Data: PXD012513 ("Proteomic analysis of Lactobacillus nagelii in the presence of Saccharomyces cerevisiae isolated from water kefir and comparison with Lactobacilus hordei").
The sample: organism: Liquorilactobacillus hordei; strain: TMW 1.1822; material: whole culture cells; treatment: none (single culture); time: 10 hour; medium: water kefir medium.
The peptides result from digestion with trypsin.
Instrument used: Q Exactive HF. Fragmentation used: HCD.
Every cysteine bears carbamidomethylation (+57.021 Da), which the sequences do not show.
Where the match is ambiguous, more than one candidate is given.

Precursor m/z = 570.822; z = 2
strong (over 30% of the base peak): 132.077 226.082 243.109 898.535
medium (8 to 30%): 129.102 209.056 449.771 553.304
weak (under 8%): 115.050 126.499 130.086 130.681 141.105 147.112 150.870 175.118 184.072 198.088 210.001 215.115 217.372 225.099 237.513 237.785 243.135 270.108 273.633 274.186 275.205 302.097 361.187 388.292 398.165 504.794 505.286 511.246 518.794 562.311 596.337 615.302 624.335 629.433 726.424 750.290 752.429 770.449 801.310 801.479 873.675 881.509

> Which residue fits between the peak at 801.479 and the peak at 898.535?
The spacing of 97.056 matches proline (P), whose residue mass is 97.053.

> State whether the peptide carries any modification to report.
No.

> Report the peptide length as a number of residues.
Peptide length = 10 residues.

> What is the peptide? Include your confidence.
NQPGDQLLKK - near certain

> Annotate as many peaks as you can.
- y8, 898.54
- b2, 243.11
- b2-NH3, 226.08
- y8++, 449.77
- y1-H2O, 129.10
- internal-PGDQLL, 624.34
- p-NH3++, 562.31
- y9-NH3++, 505.29
- y1, 147.11
- y9-H2O++, 504.79
- a2, 215.12
- y7, 801.48
- internal-QPGD, 398.17
- y5, 629.43
- internal-PGD, 270.11
- b2-H2O, 225.10
- y8-NH3, 881.51
- y2, 275.21
- y3, 388.29
- y1-NH3, 130.09